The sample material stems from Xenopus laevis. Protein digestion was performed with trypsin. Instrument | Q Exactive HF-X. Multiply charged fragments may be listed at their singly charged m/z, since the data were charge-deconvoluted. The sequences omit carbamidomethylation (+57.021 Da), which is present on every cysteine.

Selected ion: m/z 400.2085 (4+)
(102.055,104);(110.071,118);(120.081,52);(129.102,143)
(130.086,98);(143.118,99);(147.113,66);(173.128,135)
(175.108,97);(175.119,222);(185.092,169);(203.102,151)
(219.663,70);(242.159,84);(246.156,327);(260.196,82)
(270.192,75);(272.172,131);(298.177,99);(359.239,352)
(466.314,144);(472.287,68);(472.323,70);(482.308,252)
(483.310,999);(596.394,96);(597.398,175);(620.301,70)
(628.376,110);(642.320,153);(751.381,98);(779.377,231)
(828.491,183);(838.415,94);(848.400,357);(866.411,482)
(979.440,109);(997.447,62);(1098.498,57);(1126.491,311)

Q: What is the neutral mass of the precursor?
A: 1596.805 Da, i.e. (m/z − 1.00728) × 4.

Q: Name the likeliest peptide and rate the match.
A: RLEAGDHSMELLAR
Conf.: 99%

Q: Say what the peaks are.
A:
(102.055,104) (imm E);(110.071,118) (imm H);(120.081,52) (?);(129.102,143) (?)
(130.086,98) (?);(143.118,99) (?);(147.113,66) (?);(173.128,135) (?)
(175.108,97) (?);(175.119,222) (y1);(185.092,169) (?);(203.102,151) (?)
(219.663,70) (?);(242.159,84) (?);(246.156,327) (y2);(260.196,82) (?)
(270.192,75) (b2);(272.172,131) (?);(298.177,99) (?);(359.239,352) (y3)
(466.314,144) (?);(472.287,68) (?);(472.323,70) (y4);(482.308,252) (?)
(483.310,999) (?);(596.394,96) (?);(597.398,175) (?);(620.301,70) (?)
(628.376,110) (?);(642.320,153) (b6);(751.381,98) (a7);(779.377,231) (b7)
(828.491,183) (?);(838.415,94) (a8);(848.400,357) (b8-18);(866.411,482) (b8)
(979.440,109) (b9-18);(997.447,62) (b9);(1098.498,57) (a10);(1126.491,311) (b10)

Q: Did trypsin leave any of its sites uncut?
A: Total missed: 1 (after R1).